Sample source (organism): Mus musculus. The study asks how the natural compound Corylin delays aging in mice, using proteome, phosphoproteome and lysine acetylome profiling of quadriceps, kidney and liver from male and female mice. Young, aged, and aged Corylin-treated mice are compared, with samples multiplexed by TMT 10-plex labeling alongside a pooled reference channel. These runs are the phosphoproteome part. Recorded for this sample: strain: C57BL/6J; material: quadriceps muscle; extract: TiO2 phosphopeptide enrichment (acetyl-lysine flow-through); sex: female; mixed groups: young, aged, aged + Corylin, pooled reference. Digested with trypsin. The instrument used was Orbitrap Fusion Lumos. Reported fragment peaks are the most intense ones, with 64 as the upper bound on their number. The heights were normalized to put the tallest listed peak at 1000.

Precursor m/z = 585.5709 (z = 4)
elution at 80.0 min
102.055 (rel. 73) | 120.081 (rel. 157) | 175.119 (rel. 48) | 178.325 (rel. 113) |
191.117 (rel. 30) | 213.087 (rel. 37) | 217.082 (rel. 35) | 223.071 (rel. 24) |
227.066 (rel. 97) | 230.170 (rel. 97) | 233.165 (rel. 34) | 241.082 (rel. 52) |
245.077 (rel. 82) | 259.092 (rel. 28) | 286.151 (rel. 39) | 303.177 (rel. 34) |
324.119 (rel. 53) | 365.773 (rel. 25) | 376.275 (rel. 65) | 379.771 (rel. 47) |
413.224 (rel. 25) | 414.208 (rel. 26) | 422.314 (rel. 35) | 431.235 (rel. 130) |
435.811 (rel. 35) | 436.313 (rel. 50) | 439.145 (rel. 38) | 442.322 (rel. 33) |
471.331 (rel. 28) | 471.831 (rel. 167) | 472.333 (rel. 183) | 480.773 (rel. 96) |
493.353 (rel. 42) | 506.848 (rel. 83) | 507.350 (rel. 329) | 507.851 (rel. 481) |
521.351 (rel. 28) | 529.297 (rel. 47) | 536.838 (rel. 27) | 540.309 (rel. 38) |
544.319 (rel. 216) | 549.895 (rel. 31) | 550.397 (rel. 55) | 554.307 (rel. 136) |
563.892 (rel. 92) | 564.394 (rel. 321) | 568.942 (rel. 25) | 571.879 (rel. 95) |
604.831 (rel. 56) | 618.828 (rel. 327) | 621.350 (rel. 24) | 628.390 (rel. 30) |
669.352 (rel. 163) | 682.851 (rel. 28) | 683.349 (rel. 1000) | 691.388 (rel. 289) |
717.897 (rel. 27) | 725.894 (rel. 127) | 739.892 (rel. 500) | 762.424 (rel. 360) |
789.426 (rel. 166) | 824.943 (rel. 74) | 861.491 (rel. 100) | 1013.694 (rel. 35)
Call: (tmt)-DEK(tmt)EFEELVAFIQQR - firm, 99%
Error: -1.3 ppm
Backbone bonds with an ion: 11 of 14
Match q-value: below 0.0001
Source protein: Titin (Ttn, A2ASS6)
Species: Mus musculus
Observed mass: 2338.254 Da
Peaks accounted for: b7²⁺ at 683.349; b8²⁺ at 739.892; y6 at 762.424; b6²⁺ at 618.828; y5 at 691.388; y4 at 544.319; b9²⁺ at 789.426; immonium F at 120.081; b5²⁺ at 554.307; y3 at 431.235; y7 at 861.491; intact tag at 230.170; b4²⁺ at 480.773; b10²⁺ at 824.943; immonium E at 102.055; int. EE-H2O at 241.082; y1 at 175.119; y2-NH3 at 286.151; y2 at 303.177; int. EE at 259.092; y3-NH3 at 414.208; y3-H2O at 413.224